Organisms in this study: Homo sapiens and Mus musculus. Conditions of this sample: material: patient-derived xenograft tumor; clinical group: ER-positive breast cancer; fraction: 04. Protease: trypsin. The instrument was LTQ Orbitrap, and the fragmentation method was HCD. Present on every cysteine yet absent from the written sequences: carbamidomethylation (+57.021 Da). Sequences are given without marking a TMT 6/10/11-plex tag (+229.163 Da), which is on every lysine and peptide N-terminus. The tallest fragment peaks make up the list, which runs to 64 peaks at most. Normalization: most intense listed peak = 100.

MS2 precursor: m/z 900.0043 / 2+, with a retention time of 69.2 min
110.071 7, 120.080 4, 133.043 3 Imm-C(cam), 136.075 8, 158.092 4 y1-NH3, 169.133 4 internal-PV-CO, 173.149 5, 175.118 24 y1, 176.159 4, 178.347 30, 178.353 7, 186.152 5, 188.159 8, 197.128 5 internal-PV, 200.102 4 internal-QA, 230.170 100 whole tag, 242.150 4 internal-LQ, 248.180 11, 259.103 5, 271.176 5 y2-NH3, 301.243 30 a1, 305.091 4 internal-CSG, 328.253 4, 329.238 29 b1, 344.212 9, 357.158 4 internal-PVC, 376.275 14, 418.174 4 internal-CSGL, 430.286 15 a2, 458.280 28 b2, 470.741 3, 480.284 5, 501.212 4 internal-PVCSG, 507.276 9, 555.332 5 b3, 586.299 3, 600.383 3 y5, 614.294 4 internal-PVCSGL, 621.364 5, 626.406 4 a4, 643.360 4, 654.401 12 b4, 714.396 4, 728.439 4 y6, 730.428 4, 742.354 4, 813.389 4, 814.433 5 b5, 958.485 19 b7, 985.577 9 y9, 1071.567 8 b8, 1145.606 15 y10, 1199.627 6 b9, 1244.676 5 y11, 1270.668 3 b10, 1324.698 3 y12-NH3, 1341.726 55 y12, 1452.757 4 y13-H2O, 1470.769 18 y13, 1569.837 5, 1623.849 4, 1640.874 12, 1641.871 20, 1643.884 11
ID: VEPVCSGLQAQILR
Chance of being right: 0.99
Chemical formula: C75[13C]4H136N21[15N]O23S | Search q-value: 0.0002 | Protein: MICOS complex subunit Mic25 (Chchd6, Q91VN4) | Taxon: Mus musculus